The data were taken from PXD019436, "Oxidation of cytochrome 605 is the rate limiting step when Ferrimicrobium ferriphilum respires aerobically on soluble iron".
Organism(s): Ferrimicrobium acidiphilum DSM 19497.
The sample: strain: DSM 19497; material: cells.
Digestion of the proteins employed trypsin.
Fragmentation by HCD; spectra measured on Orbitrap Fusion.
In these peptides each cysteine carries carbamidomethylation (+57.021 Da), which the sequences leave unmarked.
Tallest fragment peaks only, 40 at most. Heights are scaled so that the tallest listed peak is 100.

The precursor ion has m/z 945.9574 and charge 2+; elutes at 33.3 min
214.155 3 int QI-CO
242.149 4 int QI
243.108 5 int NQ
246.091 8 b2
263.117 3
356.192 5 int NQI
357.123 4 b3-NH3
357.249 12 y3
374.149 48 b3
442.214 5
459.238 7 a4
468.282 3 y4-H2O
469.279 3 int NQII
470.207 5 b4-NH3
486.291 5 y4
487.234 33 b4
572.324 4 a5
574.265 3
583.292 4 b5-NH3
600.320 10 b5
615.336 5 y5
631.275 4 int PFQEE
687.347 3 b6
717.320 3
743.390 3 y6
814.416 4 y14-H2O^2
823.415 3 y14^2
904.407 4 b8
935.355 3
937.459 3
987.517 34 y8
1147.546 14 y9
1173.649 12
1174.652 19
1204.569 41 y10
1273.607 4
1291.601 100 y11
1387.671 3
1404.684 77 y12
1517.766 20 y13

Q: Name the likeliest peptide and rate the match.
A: MNQIISGCPFQEEPLK (confident)

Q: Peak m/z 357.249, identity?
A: Assignment for m/z 357.249: y3, i.e. the last 3 residues (PLK), charge 1+.

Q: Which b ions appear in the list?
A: b2, b3, b4, b5, b6 and b8.

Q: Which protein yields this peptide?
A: SCP-2 sterol transfer family protein (FEAC_06180, A0A0D8FW49), residues 46 to 61.